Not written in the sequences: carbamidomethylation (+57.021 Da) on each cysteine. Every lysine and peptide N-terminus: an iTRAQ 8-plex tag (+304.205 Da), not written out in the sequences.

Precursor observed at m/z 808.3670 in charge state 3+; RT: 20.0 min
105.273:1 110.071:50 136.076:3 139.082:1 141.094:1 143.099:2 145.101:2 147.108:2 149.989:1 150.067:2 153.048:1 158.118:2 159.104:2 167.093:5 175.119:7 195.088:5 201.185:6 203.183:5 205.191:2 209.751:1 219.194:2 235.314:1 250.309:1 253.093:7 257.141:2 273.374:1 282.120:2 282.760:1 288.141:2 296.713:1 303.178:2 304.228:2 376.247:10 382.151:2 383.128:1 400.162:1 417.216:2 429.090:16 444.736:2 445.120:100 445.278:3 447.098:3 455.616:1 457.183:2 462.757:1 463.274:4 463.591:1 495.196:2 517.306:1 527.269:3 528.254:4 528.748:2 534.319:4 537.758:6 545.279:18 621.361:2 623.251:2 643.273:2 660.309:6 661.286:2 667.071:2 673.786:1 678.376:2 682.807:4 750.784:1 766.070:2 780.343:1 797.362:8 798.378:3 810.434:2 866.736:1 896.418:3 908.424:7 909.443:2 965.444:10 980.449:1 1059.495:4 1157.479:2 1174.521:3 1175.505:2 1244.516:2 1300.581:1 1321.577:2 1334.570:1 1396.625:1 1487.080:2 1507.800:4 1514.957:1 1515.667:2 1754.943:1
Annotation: 175.119 [y1+], 303.178 [y2+], 417.216 [y3+], 545.279 [y4+], 660.309 [y5+], 797.362 [y6+], 896.418 [y7+], 1059.495 [y8+], 1174.521 [y9+], 1321.577 [y10+], 661.286 [y10++], 1515.667 [y12+], 376.247 [b1+], 463.274 [b2+], 534.319 [b3+], 621.361 [b4+], 678.376 [b5+], 908.424 [b7+], 965.444 [b8+], 682.807 [b11++], 527.269 [y4-H2O+], 528.254 [y4-NH3+], 643.273 [y5-NH3+], 780.343 [y6-NH3+], 1157.479 [y9-NH3+], 445.278 [b2-H2O+], 673.786 [b11-H2O++], 167.093 [internal GH-CO], 195.088 [internal GH], 253.093 [internal HD], 400.162 [internal HFD], 457.183 [internal DGHF], 495.196 [internal HDQN], 110.071 [immonium H], 136.076 [immonium Y], 798.378 [y6+ isotope], 1175.505 [y9+ isotope]
Peptide matches:
- ASASGDDGHFDYVHDQNQR - firm
PTMs: only the fixed ones | Formula: C94[13C]7H147N32[15N]O37 | Precursor error: -2.0 ppm | Explained intensity: 49% | Bond coverage: 17 of 18 | Protein match: Band 4.1-like protein 4B (Epb41l4b, B2RYE5) | Protein positions: 491-509 | Precursor neutral mass: 2422.079 Da | Order not fixed by the main ion series: none

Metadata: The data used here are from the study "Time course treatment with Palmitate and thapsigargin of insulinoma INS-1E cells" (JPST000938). Sample species: Rattus rattus. The sample: material: INS-1E insulinoma cells; strain: INS-1E. Peptides were produced with trypsin as the protease. Mass spectrometer: LTQ Orbitrap Velos. Fragmentation method: HCD.